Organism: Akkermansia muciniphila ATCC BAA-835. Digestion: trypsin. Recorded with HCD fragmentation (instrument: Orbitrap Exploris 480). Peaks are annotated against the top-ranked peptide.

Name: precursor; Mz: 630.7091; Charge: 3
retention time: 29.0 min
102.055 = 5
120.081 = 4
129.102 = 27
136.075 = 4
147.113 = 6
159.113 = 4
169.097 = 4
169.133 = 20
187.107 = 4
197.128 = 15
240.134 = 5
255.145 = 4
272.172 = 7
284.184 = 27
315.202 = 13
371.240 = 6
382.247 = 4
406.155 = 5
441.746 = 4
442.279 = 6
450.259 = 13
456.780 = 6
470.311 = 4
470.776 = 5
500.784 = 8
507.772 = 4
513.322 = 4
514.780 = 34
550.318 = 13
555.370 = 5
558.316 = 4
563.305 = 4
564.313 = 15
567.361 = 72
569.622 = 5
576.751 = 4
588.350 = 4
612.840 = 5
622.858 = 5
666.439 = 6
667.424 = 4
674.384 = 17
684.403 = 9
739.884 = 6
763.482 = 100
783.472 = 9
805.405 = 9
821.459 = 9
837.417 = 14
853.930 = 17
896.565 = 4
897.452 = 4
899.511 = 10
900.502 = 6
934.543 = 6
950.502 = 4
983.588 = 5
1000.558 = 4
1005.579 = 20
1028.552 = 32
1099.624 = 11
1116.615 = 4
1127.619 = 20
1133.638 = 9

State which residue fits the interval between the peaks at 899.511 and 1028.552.
The interval measures 129.041 and matches glutamate (E), residue mass 129.043.

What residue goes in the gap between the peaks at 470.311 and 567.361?
The difference is 97.050, which corresponds to proline (P), residue mass 97.053.

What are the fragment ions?
Imm-E = 102.055 | Imm-F = 120.081 | internal PA = 169.097 | internal VP-CO = 169.133 | internal VP = 197.128 | internal PAA = 240.134 | y2-NH3 = 255.145 | y2 = 272.172 | y5²⁺ = 284.184 | y3 = 371.240 | y7²⁺ = 382.247 | b8-NH3²⁺ = 441.746 | b8²⁺ = 450.259 | y4 = 470.311 | b9²⁺ = 514.780 | b10²⁺ = 564.313 | y5 = 567.361 | b11²⁺ = 612.840 | y7 = 763.482 | b8 = 899.511 | a9 = 1000.558 | b9 = 1028.552 | a10 = 1099.624 | b10 = 1127.619

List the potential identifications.
KFRIPAADEVPVPVVPR
Match confidence: 90%
Probable second peptide in the scan: VSPMDENHSIVEIAVPR, charge 3, m/z 631.66; its peaks: b2 = 187.107 | y4 = 442.279 | y6 = 684.403 | y7 = 783.472 | y9 = 983.588